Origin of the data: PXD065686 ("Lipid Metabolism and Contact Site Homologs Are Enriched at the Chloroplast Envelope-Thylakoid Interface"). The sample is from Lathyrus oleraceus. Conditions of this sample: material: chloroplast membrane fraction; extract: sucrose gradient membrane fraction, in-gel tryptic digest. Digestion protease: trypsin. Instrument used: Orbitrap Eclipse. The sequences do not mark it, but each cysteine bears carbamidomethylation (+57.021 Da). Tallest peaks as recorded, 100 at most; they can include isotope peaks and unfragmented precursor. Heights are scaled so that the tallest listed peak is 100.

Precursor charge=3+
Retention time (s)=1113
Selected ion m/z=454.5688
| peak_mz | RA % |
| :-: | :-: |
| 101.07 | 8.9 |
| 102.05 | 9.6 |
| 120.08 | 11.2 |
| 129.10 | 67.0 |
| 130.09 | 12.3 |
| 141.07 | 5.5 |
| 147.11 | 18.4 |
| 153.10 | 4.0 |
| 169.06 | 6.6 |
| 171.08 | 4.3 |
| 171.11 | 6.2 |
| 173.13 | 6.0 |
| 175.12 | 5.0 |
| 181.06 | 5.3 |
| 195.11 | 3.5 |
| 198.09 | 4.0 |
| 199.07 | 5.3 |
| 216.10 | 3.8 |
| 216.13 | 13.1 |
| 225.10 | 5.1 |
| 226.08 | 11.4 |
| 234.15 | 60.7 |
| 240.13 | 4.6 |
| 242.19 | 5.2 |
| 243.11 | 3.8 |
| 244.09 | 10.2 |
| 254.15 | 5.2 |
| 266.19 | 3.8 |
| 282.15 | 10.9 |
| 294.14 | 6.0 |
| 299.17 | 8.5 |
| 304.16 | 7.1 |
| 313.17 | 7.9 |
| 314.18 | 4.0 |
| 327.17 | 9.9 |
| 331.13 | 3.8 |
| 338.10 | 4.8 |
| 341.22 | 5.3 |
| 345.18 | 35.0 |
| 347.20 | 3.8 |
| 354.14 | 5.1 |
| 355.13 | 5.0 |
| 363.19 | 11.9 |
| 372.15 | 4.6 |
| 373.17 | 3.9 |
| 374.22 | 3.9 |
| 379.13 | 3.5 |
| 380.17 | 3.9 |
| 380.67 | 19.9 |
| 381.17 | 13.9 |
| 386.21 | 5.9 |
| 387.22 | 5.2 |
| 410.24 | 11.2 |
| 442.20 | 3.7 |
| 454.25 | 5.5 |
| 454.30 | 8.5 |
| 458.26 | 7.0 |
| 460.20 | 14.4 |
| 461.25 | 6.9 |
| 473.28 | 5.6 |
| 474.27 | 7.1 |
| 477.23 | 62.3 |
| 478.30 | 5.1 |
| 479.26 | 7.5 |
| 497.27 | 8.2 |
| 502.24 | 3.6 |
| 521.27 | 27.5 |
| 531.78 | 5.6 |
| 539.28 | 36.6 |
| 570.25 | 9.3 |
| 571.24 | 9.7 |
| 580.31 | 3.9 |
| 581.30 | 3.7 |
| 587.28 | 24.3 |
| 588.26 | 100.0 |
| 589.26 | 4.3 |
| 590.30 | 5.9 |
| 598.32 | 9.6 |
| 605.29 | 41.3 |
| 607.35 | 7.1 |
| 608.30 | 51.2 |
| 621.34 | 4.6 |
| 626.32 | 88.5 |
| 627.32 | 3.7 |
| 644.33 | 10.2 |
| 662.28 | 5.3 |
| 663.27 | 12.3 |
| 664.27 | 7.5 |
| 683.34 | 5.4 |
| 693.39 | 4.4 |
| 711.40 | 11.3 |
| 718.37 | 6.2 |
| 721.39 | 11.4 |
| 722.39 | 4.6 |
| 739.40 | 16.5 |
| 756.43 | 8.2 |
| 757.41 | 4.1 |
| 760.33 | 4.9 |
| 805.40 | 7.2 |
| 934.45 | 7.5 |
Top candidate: EGLKESLQNESK (prob. 0.99)
Monoisotopic mass: 1360.6834 Da; Mass error: +0.8 ppm; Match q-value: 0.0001; Species: Pisum sativum; Observed mass: 1360.685 Da; Residues the ladder does not order: E1-L3
Labelled peaks:
101.07  immonium Q
102.05  a1
129.10  y1-H2O
130.09  y1-NH3
147.11  y1
169.06  b2-H2O
171.11  int GL
216.10  int NE-CO
216.13  y2-H2O
226.08  int NE-H2O
234.15  y2
242.19  int LK
243.11  int QN
244.09  int NE
282.15  b3-H2O
294.14  y5-H2O^2+
331.13  int NES
345.18  y3-H2O
354.14  int QNE-H2O
363.19  y3
372.15  int QNE
410.24  b4-H2O
458.26  int LKES
460.20  y4-NH3
477.23  y4
531.78  y9^2+
539.28  b5-H2O
587.28  y5-H2O
588.26  y5-NH3
589.26  y5-NH3 M+1
605.29  y5
626.32  b6-H2O
627.32  b6-H2O M+1
644.33  b6
718.37  y6
739.40  b7-H2O
757.41  b7
805.40  y7
934.45  y8